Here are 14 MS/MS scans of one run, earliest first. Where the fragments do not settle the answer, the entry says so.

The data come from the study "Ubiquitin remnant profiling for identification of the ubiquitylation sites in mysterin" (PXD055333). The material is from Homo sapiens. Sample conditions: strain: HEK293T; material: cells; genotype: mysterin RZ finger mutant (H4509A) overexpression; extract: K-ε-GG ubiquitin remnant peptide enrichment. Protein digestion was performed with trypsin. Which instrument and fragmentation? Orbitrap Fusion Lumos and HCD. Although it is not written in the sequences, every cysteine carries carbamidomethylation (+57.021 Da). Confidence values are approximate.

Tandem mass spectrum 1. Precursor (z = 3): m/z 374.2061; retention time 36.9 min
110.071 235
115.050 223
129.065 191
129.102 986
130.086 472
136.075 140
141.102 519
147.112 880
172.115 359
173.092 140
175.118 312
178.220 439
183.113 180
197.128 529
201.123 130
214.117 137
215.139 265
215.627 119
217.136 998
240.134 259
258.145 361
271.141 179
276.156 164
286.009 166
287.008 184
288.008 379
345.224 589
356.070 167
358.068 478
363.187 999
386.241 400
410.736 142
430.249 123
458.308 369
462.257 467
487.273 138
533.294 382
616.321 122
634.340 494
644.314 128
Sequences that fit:
1. MLK(+114.04)TAVSEK (confident, 99%)
Modified residues: a diglycine remnant of ubiquitin on K3 | Monoisotopic mass: 1119.5958 Da | Intensity explained: 47% | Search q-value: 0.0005 | Protein match: Exosome complex exonuclease RRP44 (DIS3, Q9Y2L1)
Ion assignments:
110.071 235 ?
115.050 223 ?
129.065 191 ?
129.102 986 y1-H2O
130.086 472 y1-NH3
136.075 140 ?
141.102 519 ?
147.112 880 y1
172.115 359 ?
173.092 140 y3-H2O++
175.118 312 ?
178.220 439 ?
183.113 180 ?
197.128 529 ?
201.123 130 ?
214.117 137 ?
215.139 265 ?
215.627 119 ?
217.136 998 a2
240.134 259 ?
258.145 361 y2-H2O
271.141 179 ?
276.156 164 y2
286.009 166 ?
287.008 184 ?
288.008 379 ?
345.224 589 ?
356.070 167 ?
358.068 478 ?
363.187 999 y3
386.241 400 ?
410.736 142 ?
430.249 123 ?
458.308 369 ?
462.257 467 y4
487.273 138 b3
533.294 382 y5
616.321 122 y6-H2O
634.340 494 y6
644.314 128 ?

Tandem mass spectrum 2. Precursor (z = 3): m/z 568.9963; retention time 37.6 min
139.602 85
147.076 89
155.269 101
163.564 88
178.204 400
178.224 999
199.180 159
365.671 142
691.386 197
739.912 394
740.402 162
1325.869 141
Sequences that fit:
1. LLPPKNPATK(+114.04)QQKQ (unlikely, 20%)
2. LLPPKNPATKQQK(+114.04)Q (unlikely, 20%)
3. LLPPK(+114.04)NPATKQQKQ (unlikely, 15%)
The doubt is over which residue is modified.
Ion assignments (top candidate):
139.602 85 ?
147.076 89 y1
155.269 101 ?
163.564 88 ?
178.204 400 ?
178.224 999 ?
199.180 159 a2
365.671 142 ?
691.386 197 y11++
739.912 394 y12++
740.402 162 ?
1325.869 141 ?

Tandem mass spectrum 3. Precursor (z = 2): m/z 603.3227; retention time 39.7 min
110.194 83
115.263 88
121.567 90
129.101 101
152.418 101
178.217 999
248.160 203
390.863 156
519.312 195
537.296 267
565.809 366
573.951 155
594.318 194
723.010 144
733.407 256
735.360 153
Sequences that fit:
1. ETK(+114.04)DVSALTK (probable, 90%)
Modified residues: a diglycine remnant of ubiquitin on K3 | Monoisotopic mass: 1204.6299 Da | Intensity explained: 27% | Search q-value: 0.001 | Protein match: RNA-binding protein PNO1 (PNO1, Q9NRX1)
Ion assignments:
110.194 83 ?
115.263 88 ?
121.567 90 ?
129.101 101 y1-H2O
152.418 101 ?
178.217 999 ?
248.160 203 y2
390.863 156 ?
519.312 195 y5
537.296 267 ?
565.809 366 ?
573.951 155 ?
594.318 194 precursor-H2O++
723.010 144 ?
733.407 256 y7
735.360 153 ?

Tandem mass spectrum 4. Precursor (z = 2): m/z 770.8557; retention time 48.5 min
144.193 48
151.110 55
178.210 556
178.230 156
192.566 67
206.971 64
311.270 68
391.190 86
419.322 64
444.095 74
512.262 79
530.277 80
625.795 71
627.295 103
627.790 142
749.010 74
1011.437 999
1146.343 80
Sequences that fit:
1. WTK(+114.04)PSSFSDSER (probable, 90%)
Modified residues: a diglycine remnant of ubiquitin on K3 | Monoisotopic mass: 1539.6954 Da | Intensity explained: 52% | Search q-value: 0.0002 | Protein match: LEM domain-containing protein 2 (LEMD2, Q8NC56)
Ion assignments:
144.193 48 ?
151.110 55 ?
178.210 556 ?
178.230 156 ?
192.566 67 ?
206.971 64 ?
311.270 68 ?
391.190 86 y3
419.322 64 ?
444.095 74 ?
512.262 79 b3-H2O
530.277 80 b3
625.795 71 ?
627.295 103 y10++
627.790 142 y10++ isotope
749.010 74 ?
1011.437 999 y9
1146.343 80 ?

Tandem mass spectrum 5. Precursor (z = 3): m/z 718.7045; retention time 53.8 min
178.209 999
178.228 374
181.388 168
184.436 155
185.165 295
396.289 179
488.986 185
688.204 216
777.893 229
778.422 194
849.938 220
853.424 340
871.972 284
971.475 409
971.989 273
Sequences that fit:
1. LVDQSGPPHEPK(+114.04)FVYQAK (possible, 40%)
2. LVDQSGPPHEPKFVYQAK(+114.04) (unlikely, 20%)
The doubt is over which residue is modified.
Ion assignments (top candidate):
178.209 999 ?
178.228 374 ?
181.388 168 ?
184.436 155 ?
185.165 295 a2
396.289 179 ?
488.986 185 ?
688.204 216 ?
777.893 229 y12++
778.422 194 ?
849.938 220 y14++
853.424 340 ?
871.972 284 ?
971.475 409 y16++
971.989 273 ?

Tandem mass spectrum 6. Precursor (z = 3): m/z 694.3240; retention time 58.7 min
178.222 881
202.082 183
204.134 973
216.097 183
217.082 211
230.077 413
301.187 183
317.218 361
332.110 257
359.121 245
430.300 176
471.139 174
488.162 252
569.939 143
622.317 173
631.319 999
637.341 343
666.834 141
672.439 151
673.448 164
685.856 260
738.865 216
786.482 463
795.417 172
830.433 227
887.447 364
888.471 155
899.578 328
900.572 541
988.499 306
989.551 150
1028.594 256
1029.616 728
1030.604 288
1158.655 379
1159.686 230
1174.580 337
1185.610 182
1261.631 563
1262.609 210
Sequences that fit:
1. SEDFQNSVWTGPADKASK(+114.04) (possible, 45%)
2. SEDFQNSVWTGPADK(+114.04)ASK (possible, 45%)
The doubt is over which residue is modified.
Protein match: Elongation factor-like GTPase 1 (EFL1, Q7Z2Z2)
Ion assignments (top candidate):
178.222 881 ?
202.082 183 ?
204.134 973 ?
216.097 183 ?
217.082 211 b2
230.077 413 ?
301.187 183 ?
317.218 361 ?
332.110 257 b3
359.121 245 ?
430.300 176 ?
471.139 174 ?
488.162 252 ?
569.939 143 ?
622.317 173 ?
631.319 999 ?
637.341 343 y11++
666.834 141 ?
672.439 151 ?
673.448 164 ?
685.856 260 ?
738.865 216 ?
786.482 463 ?
795.417 172 ?
830.433 227 y7
887.447 364 y8
888.471 155 ?
899.578 328 ?
900.572 541 ?
988.499 306 y9
989.551 150 ?
1028.594 256 ?
1029.616 728 ?
1030.604 288 ?
1158.655 379 ?
1159.686 230 ?
1174.580 337 y10
1185.610 182 ?
1261.631 563 ?
1262.609 210 ?

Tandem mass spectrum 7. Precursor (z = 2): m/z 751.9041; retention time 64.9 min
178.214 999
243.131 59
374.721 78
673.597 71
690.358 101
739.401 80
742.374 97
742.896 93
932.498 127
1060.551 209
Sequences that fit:
1. ELTVQK(+114.04)AEALMR (probable, 90%)
Modified residues: a diglycine remnant of ubiquitin on K6 | Monoisotopic mass: 1501.7923 Da | Intensity explained: 31% | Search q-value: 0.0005 | Protein match: Protein cholesin (CHLSN, Q9BRJ6)
Ion assignments:
178.214 999 ?
243.131 59 b2
374.721 78 ?
673.597 71 ?
690.358 101 y6
739.401 80 ?
742.374 97 ?
742.896 93 precursor-H2O++
932.498 127 y7
1060.551 209 y8

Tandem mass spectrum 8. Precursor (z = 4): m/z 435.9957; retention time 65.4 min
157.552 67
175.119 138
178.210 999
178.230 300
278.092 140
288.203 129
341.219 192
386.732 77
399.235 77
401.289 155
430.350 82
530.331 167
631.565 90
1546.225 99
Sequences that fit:
1. QNKLEQVEK(+114.04)ELLR (likely, 75%)
2. QNK(+114.04)LEQVEKELLR (unlikely, 15%)
The doubt is over which residue is modified.
Protein match: ATP synthase peripheral stalk subunit OSCP, mitochondrial (ATP5PO, P48047)
Ion assignments (top candidate):
157.552 67 ?
175.119 138 y1
178.210 999 ?
178.230 300 ?
278.092 140 ?
288.203 129 y2
341.219 192 ?
386.732 77 ?
399.235 77 ?
401.289 155 y3
430.350 82 ?
530.331 167 y4
631.565 90 ?
1546.225 99 ?

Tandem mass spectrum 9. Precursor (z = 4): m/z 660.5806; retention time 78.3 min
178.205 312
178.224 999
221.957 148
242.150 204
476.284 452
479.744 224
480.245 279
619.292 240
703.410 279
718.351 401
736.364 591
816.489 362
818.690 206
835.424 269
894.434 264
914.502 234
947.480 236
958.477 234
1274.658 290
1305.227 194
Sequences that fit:
1. HPSVESVVQCEIDEDVIQVSK(+114.04)K (probable, 90%)
Modified residues: a diglycine remnant of ubiquitin on K21 | Monoisotopic mass: 2638.2908 Da | Intensity explained: 52% | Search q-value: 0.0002 | Protein match: Spermidine synthase (SRM, P19623)
Ion assignments:
178.205 312 ?
178.224 999 ?
221.957 148 ?
242.150 204 int. IQ
476.284 452 y3
479.744 224 ?
480.245 279 ?
619.292 240 b6-H2O
703.410 279 y5
718.351 401 b7-H2O
736.364 591 b7
816.489 362 y6
818.690 206 ?
835.424 269 b8
894.434 264 y14-NH3++
914.502 234 ?
947.480 236 ?
958.477 234 ?
1274.658 290 y10
1305.227 194 ?

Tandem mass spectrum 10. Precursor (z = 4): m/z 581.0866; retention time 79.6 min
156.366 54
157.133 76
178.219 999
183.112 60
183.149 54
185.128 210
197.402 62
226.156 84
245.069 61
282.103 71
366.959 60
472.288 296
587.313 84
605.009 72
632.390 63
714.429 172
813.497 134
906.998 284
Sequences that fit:
1. IAVPKPPSIEEFSIVK(+114.04)PISR (probable, 90%)
Modified residues: a diglycine remnant of ubiquitin on K16 | Monoisotopic mass: 2320.3155 Da | Intensity explained: 46% | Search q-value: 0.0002 | Protein match: Serine/threonine-protein kinase greatwall (MASTL, Q96GX5)
Ion assignments:
156.366 54 ?
157.133 76 a2
178.219 999 ?
183.112 60 ?
183.149 54 ?
185.128 210 b2
197.402 62 ?
226.156 84 int. PK
245.069 61 ?
282.103 71 ?
366.959 60 ?
472.288 296 y4
587.313 84 ?
605.009 72 y15+++
632.390 63 ?
714.429 172 y5
813.497 134 y6
906.998 284 y15++

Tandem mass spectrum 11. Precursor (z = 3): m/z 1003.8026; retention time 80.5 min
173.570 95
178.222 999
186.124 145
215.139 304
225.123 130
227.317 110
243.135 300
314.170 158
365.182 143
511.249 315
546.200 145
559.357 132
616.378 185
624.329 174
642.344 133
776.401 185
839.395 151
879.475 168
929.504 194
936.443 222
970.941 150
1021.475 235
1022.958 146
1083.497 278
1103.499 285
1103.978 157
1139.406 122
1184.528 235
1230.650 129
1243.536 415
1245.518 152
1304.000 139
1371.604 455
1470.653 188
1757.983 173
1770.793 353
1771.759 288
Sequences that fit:
1. ELASAGLYYTGIGDQVQCFCCGGK(+114.04)LK (confident, 99%)
Modified residues: a diglycine remnant of ubiquitin on K24 | Monoisotopic mass: 3008.3830 Da | Intensity explained: 55% | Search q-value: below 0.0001 | Protein match: E3 ubiquitin-protein ligase XIAP (XIAP, P98170)
Ion assignments:
173.570 95 ?
178.222 999 ?
186.124 145 ?
215.139 304 a2
225.123 130 b2-H2O
227.317 110 ?
243.135 300 b2
314.170 158 b3
365.182 143 ?
511.249 315 b6-H2O
546.200 145 ?
559.357 132 y4
616.378 185 y5
624.329 174 b7-H2O
642.344 133 b7
776.401 185 y6
839.395 151 ?
879.475 168 ?
929.504 194 ?
936.443 222 y7
970.941 150 y16++
1021.475 235 y17++
1022.958 146 ?
1083.497 278 y8
1103.499 285 ?
1103.978 157 ?
1139.406 122 ?
1184.528 235 y19++
1230.650 129 ?
1243.536 415 y9
1245.518 152 ?
1304.000 139 ?
1371.604 455 y10
1470.653 188 y11
1757.983 173 ?
1770.793 353 y14
1771.759 288 ?

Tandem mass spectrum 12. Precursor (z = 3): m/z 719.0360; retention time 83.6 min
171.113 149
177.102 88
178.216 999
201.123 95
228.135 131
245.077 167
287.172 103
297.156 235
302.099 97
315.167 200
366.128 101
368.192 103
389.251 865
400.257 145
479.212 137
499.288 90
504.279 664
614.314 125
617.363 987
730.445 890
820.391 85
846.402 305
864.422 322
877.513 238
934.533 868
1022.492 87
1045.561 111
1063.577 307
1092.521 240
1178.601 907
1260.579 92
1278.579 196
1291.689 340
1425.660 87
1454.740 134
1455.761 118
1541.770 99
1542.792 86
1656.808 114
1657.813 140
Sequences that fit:
1. LGGSLADSYLDEGFLLDK(+114.04)K (confident, 99%)
Modified residues: a diglycine remnant of ubiquitin on K18 | Monoisotopic mass: 2154.0845 Da | Intensity explained: 83% | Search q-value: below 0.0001 | Protein match: T-complex protein 1 subunit beta (CCT2, P78371)
Ion assignments:
171.113 149 b2
177.102 88 ?
178.216 999 ?
201.123 95 int. SL
228.135 131 b3
245.077 167 int. DE
287.172 103 a4
297.156 235 b4-H2O
302.099 97 int. DEG
315.167 200 b4
366.128 101 int. DSY
368.192 103 ?
389.251 865 y2
400.257 145 ?
479.212 137 int. DSYL
499.288 90 b6
504.279 664 y3
614.314 125 b7
617.363 987 y4
730.445 890 y5
820.391 85 y13-NH3++
846.402 305 b9-H2O
864.422 322 ?
877.513 238 y6
934.533 868 y7
1022.492 87 ?
1045.561 111 y8-H2O
1063.577 307 y8
1092.521 240 b11
1178.601 907 y9
1260.579 92 b13-H2O
1278.579 196 b13
1291.689 340 y10
1425.660 87 b14
1454.740 134 y11
1455.761 118 ?
1541.770 99 y12
1542.792 86 ?
1656.808 114 y13
1657.813 140 y13 isotope

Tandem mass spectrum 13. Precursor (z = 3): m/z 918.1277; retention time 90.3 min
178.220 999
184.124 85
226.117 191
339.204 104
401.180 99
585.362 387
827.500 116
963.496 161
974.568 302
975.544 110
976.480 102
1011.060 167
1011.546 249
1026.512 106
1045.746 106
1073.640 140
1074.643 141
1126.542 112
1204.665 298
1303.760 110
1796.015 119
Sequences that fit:
1. GGTNAEMAPQIDYTVMVFK(+114.04)PIVEK (probable, 90%)
Modified residues: a diglycine remnant of ubiquitin on K19 | Monoisotopic mass: 2751.3612 Da | Intensity explained: 44% | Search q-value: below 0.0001 | Protein match: RNA 3'-terminal phosphate cyclase (RTCA, O00442)
Ion assignments:
178.220 999 ?
184.124 85 ?
226.117 191 ?
339.204 104 int. PQI
401.180 99 b5
585.362 387 y5
827.500 116 y6
963.496 161 ?
974.568 302 y7
975.544 110 ?
976.480 102 ?
1011.060 167 y16++
1011.546 249 ?
1026.512 106 ?
1045.746 106 ?
1073.640 140 y8
1074.643 141 y8 isotope
1126.542 112 ?
1204.665 298 y9
1303.760 110 y10
1796.015 119 ?

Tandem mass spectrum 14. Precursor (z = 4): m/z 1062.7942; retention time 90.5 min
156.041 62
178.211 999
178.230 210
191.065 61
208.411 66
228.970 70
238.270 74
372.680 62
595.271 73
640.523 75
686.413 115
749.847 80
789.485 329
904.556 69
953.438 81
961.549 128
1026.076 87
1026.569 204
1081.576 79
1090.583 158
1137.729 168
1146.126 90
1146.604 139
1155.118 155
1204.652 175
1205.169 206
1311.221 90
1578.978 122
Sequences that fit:
1. YYPTAEEVYGPEVETIVQEEDTQPLTEPIIKPVK(+114.04)TK (possible, 45%)
2. YYPTAEEVYGPEVETIVQEEDTQPLTEPIIKPVKTK(+114.04) (unlikely, 10%)
The doubt is over which residue is modified.
Ion assignments (top candidate):
156.041 62 ?
178.211 999 ?
178.230 210 ?
191.065 61 ?
208.411 66 ?
228.970 70 ?
238.270 74 ?
372.680 62 ?
595.271 73 ?
640.523 75 ?
686.413 115 y5
749.847 80 ?
789.485 329 y13++
904.556 69 ?
953.438 81 b8
961.549 128 y16++
1026.076 87 y17++
1026.569 204 y17++ isotope
1081.576 79 y18-H2O++
1090.583 158 y18++
1137.729 168 y9
1146.126 90 y19-NH3++
1146.604 139 ?
1155.118 155 ?
1204.652 175 ?
1205.169 206 ?
1311.221 90 y22++
1578.978 122 ?